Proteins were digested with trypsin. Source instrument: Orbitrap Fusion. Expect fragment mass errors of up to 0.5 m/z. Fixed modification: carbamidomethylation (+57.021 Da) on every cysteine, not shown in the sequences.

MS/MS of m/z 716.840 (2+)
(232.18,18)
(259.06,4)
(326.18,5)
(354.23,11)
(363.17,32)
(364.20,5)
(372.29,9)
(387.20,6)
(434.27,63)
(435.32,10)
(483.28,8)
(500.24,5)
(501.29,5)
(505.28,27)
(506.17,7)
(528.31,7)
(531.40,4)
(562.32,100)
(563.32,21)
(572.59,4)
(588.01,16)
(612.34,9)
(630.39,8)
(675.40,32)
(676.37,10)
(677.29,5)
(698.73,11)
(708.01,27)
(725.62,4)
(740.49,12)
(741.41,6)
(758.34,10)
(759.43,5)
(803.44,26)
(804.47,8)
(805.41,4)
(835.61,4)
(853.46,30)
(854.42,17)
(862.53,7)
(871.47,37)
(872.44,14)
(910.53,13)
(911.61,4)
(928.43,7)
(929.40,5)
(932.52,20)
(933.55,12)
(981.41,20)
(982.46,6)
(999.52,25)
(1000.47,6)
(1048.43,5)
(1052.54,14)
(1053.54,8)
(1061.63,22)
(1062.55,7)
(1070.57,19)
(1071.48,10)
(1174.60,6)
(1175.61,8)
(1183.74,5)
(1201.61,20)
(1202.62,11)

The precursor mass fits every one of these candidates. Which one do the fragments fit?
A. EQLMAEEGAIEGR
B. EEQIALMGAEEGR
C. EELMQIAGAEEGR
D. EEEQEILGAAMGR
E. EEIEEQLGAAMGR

EEIEEQLGAAMGR (E). Count the b and y ions that match: 6 for A, 10 for B, 9 for C, 15 for D and 22 for E.

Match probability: 0.99
Ion assignments: y2 at 232.18; b2 at 259.06; b3-H2O at 354.23; y3 at 363.17; y3 13C at 364.20; b3 at 372.29; y4 at 434.27; y4 13C at 435.32; b4-H2O at 483.28; b4 at 501.29; y5 at 505.28; y5 13C at 506.17; y10 2+ at 531.40; y6 at 562.32; y6 13C at 563.32; y11 2+ at 588.01; b5-H2O at 612.34; b5 at 630.39; y7 at 675.40; y7 13C at 676.37; precursor-H2O 2+ at 708.01; b6 at 758.34; b6 13C at 759.43; y8 at 803.44; y8 13C at 804.47; b7-H2O at 853.46; b7 at 871.47; b7 13C at 872.44; b8-H2O at 910.53; b8-H2O 13C at 911.61; b8 at 928.43; b8 13C at 929.40; y9 at 932.52; y9 13C at 933.55; b9-H2O at 981.41; b9 at 999.52; b9 13C at 1000.47; b10-H2O at 1052.54; y10 at 1061.63; y10 13C at 1062.55; b10 at 1070.57; b10 13C at 1071.48; y11 at 1174.60; b11 at 1201.61; b11 13C at 1202.62